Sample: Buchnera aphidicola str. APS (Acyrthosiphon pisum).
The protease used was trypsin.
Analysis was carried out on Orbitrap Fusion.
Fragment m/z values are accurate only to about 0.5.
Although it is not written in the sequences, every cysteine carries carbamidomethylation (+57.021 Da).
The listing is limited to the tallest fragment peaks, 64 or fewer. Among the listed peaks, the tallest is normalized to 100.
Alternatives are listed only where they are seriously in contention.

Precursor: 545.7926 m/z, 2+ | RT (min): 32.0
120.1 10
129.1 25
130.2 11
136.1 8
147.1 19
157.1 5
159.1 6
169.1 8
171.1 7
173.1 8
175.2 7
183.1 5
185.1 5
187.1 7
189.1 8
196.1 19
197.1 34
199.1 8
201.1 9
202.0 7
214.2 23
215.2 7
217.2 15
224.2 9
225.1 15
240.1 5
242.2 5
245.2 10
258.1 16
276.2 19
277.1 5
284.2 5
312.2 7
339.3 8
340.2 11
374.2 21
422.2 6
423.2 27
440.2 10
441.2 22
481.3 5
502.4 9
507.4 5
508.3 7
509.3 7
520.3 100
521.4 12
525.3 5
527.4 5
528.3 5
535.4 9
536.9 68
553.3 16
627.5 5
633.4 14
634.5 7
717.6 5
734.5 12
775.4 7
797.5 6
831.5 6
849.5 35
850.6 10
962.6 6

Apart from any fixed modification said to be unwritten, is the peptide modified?
Negative.

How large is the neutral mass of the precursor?
The calculation (m/z − 1.00728) × 2 returns 1089.571 Da.

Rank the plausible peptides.
QLDTLPFEK (0.99)

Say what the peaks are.
120.1 F immonium, 129.1 y1-H2O+, 147.1 y1+, 214.2 a2+, 224.2 b2-H2O+, 225.1 b2-NH3+, 242.2 b2+, 258.1 y2-H2O+, 276.2 y2+, 339.3 b3-H2O+, 340.2 b3-NH3+, 423.2 y3+, 440.2 b4-H2O+, 441.2 b4-NH3+, 502.4 y4-H2O+, 520.3 y4+, 521.4 y4+ iso1, 536.9 p-H2O++, 553.3 b5-H2O+, 633.4 y5+, 634.5 y5+ iso1, 734.5 y6+, 797.5 b7-H2O+, 831.5 y7-H2O+, 849.5 y7+, 850.6 y7+ iso1, 962.6 y8+

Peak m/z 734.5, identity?
Identity of m/z 734.5: y6+ - the last 6 residues (TLPFEK), charge 1+.